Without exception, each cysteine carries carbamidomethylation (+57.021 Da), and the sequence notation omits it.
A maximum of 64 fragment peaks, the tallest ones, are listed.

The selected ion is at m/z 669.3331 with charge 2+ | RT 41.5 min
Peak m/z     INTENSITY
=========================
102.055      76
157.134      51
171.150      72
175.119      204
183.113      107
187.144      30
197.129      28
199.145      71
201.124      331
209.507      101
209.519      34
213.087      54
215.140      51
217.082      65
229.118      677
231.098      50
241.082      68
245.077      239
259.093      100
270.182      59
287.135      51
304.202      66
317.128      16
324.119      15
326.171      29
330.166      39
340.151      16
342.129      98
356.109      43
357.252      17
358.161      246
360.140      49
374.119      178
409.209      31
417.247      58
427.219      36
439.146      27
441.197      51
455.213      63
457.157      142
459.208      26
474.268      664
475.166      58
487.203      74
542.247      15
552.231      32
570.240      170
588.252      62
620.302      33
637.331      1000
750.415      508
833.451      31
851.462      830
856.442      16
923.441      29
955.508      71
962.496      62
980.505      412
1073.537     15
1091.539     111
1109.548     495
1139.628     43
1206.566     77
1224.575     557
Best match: IDEETLYGIER, probability 0.99
Molecular formula: C58H92N14O22; Calculated mass: 1336.6511 Da; Precursor error: +0.4 ppm; Explained intensity: 87%; Bond coverage: 9 of 10; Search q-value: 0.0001; Source protein: Dihydroxy-acid dehydratase (ilvD, P74689); Taxon: Synechocystis sp.; Precursor neutral mass: 1336.652 Da
Annotated peaks: 637.33 is y5, 851.46 is y7, 229.12 is b2, 474.27 is y4, 1224.58 is y10, 750.42 is y6, 1109.55 is y9, 980.51 is y8, 201.12 is a2, 358.16 is b3, 245.08 is internal-DE, 175.12 is y1, 374.12 is internal-DEE, 570.24 is b5-H2O, 1091.54 is y9-H2O, 259.09 is internal-EE, 342.13 is internal-EET-H2O, 1206.57 is y10-H2O, 102.06 is Imm-E, 487.20 is b4, 241.08 is internal-EE-H2O, 217.08 is internal-DE-CO, 588.25 is b5, 962.50 is y8-H2O, 417.25 is y3, 475.17 is internal-DEET, 213.09 is internal-ET-H2O, 215.14 is internal-TL, 287.14 is y2-NH3, 231.10 is internal-ET, 360.14 is internal-EET, 356.11 is internal-DEE-H2O, 330.17 is a3, 620.30 is y5-NH3, 833.45 is y7-H2O, 187.14 is internal-TL-CO, 197.13 is internal-TL-H2O, 459.21 is a4, 340.15 is b3-H2O

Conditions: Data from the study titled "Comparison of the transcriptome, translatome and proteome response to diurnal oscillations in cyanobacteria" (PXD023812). In terms of species, the sample is from Synechocystis sp. PCC 6803 substr. GT-I. Digestion: trypsin. Spectra from Q Exactive HF, fragmentation method HCD.